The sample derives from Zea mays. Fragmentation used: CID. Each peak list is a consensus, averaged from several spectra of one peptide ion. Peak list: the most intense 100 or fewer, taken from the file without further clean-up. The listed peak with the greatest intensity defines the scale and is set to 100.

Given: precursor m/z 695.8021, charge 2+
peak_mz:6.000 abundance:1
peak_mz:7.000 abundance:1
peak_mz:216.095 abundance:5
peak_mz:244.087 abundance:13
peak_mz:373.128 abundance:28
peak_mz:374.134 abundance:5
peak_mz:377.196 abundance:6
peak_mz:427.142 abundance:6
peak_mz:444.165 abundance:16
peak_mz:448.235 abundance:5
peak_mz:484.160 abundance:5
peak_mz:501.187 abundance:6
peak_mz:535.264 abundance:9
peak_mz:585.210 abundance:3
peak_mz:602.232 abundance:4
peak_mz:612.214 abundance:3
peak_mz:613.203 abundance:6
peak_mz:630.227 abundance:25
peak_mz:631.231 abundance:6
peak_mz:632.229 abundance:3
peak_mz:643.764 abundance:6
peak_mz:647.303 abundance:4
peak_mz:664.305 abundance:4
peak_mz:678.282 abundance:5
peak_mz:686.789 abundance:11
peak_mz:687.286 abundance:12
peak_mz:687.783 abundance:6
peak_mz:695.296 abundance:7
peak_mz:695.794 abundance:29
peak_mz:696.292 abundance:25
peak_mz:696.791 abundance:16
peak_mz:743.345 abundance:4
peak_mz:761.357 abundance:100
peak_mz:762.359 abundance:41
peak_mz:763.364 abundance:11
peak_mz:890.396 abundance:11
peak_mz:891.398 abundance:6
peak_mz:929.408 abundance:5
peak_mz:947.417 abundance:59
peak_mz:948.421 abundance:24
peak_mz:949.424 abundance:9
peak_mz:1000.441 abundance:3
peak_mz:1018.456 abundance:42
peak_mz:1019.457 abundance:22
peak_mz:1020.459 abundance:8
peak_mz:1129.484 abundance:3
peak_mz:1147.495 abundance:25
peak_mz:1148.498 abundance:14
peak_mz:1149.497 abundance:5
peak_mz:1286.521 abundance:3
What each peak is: 377.20: y3 | 448.24: y4 | 535.26: y5 | 664.31: y6 | 761.36: y7 | 890.40: y8 | 947.42: y9 | 1018.46: y10 | 1147.50: y11 | 244.09: b2 | 373.13: b3 | 444.17: b4 | 501.19: b5 | 630.23: b6 | 743.35: y7-H2O | 929.41: y9-H2O | 1000.44: y10-H2O | 1129.48: y11-H2O | 427.14: b4-NH3 | 484.16: b5-NH3 | 612.21: b6-H2O | 613.20: b6-NH3 | 216.10: a2 | 602.23: a6 | 686.79: precursor-H2O^2 | 695.79: precursor^2 | 374.13: b3+i | 631.23: b6+i | 632.23: b6+2i | 687.29: precursor-H2O^2+i | 687.78: precursor-H2O^2+2i | 696.29: precursor^2+i | 696.79: precursor^2+2i | 762.36: y7+i | 763.36: y7+2i | 891.40: y8+i | 948.42: y9+i | 949.42: y9+2i | 1019.46: y10+i | 1020.46: y10+2i | 1148.50: y11+i | 1149.50: y11+2i
Rank 1: NEEAGEPESATEK [99%]
Modified residues: none; Chemical formula: C55H87N15O27; Explained intensity: 96%; Cleavages seen: 9 of 12